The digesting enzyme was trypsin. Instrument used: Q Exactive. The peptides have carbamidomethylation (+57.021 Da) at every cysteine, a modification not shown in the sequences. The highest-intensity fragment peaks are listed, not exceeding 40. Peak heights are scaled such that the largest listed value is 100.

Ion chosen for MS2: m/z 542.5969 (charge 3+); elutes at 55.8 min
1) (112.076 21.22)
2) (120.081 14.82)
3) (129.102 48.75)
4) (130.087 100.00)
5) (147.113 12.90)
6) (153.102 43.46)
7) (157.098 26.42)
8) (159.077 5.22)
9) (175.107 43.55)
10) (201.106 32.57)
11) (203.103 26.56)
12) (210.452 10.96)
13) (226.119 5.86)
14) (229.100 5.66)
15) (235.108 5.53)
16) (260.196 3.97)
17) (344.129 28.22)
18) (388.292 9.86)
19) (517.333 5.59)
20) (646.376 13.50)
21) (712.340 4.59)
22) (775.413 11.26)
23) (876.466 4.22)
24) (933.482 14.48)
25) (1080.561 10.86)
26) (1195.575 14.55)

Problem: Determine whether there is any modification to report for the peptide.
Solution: Nope.

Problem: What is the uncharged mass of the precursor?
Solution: 1624.769 Da, the result of (m/z minus 1.00728) times 3.

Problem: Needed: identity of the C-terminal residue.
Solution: Lysine, i.e. K.

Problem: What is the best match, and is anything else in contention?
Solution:
- TTPMDFGTEEEKLK (secure, 99%)

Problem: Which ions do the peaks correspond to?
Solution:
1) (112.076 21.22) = ?
2) (120.081 14.82) = imm F
3) (129.102 48.75) = y1-H2O
4) (130.087 100.00) = y1-NH3
5) (147.113 12.90) = y1
6) (153.102 43.46) = ?
7) (157.098 26.42) = ?
8) (159.077 5.22) = int GT
9) (175.107 43.55) = a2
10) (201.106 32.57) = int PM-CO
11) (203.103 26.56) = b2
12) (210.452 10.96) = ?
13) (226.119 5.86) = ?
14) (229.100 5.66) = int PM
15) (235.108 5.53) = ?
16) (260.196 3.97) = y2
17) (344.129 28.22) = int PMD
18) (388.292 9.86) = y3
19) (517.333 5.59) = y4
20) (646.376 13.50) = y5
21) (712.340 4.59) = y12^2+
22) (775.413 11.26) = y6
23) (876.466 4.22) = y7
24) (933.482 14.48) = y8
25) (1080.561 10.86) = y9
26) (1195.575 14.55) = y10

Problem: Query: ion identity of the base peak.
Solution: Ion y1-NH3 is the peak at m/z 130.087: the last residue (K), charge 1+ after loss of ammonia.

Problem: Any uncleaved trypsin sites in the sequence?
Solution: 1 skipped, after K12.

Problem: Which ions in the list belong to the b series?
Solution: b2.

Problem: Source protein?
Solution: Acetyl-CoA carboxylase ACC1 (TGVEG_221320, B9QH60), residues 1423 to 1436 (shared; other genes: 1).